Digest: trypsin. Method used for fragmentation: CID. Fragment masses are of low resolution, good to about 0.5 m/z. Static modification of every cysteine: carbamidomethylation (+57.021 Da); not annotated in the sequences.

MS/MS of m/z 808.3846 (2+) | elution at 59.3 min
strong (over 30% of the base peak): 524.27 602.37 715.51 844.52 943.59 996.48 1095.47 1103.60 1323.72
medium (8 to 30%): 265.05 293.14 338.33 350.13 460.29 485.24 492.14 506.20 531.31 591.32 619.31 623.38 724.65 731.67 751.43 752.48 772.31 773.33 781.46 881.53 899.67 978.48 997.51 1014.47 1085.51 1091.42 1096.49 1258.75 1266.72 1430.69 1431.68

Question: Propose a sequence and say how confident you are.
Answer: YEGYCVELAAEIAK (confidence 0.99)

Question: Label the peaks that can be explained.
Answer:
  460.29 y(4)
  531.31 y(5) +A
  602.37 y(6) +A
  715.51 y(7) +L
  844.52 y(8) +E
  943.59 y(9) +V
  1103.60 y(10) +C
  1266.72 y(11) +Y
  1323.72 y(12) +G
  293.14 b(2) +YE
  350.13 b(3) +G
  772.31 b(6) +YCV
  1014.47 b(8) +EL
  1085.51 b(9) +A
  996.48 b(8)-18
  265.05 a(2)
  485.24 a(4)
  773.33 b(6) 13C
  997.51 b(8)-18 13C